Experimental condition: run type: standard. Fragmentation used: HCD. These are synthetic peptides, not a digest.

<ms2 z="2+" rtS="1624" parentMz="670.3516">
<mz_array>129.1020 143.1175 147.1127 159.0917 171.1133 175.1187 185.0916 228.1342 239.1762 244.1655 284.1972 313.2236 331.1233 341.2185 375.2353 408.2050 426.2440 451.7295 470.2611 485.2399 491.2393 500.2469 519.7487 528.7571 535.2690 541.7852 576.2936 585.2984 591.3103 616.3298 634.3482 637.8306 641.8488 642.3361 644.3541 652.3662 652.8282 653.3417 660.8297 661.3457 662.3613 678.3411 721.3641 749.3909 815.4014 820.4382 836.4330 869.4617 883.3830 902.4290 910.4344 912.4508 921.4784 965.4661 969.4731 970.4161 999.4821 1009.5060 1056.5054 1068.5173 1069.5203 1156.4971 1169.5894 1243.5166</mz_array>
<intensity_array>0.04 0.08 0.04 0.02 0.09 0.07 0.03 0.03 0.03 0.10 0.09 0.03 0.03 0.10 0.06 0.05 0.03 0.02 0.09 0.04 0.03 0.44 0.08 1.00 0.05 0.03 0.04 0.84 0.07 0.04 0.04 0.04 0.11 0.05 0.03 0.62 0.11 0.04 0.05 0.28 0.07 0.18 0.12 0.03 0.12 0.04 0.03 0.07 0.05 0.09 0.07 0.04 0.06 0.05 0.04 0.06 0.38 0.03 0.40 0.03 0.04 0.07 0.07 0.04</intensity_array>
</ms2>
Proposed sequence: GLLGPSHSSESLR
P(correct): 99%
Modifications: none
Chemical formula: C56H94N18O20
Calculated monoisotopic mass: 1338.6892 Da
Error: -0.4 ppm
Measured neutral mass: 1338.689 Da
Fragment matches: 528.7571 [y10++], 585.2984 [y11++], 500.2469 [y9++], 1056.5054 [y10+], 999.4821 [y9+], 661.3457 [precursor-H2O++], 678.3411 [y6+], 815.4014 [y7+], 341.2185 [b4+], 171.1133 [b2+], 902.4290 [y8+], 284.1972 [b3+], 143.1175 [a2+], 519.7487 [y10-H2O++], 591.3103 [y5+], 662.3613 [b7+], 1169.5894 [y11+], 175.1187 [y1+], 375.2353 [y3+], 965.4661 [b10+], 408.2050 [y7++], 576.2936 [y11-H2O++], 313.2236 [a4+], 644.3541 [b7-H2O+], 185.0916 [int(PS)], 491.2393 [y9-H2O++], 749.3909 [b8+], 836.4330 [b9+]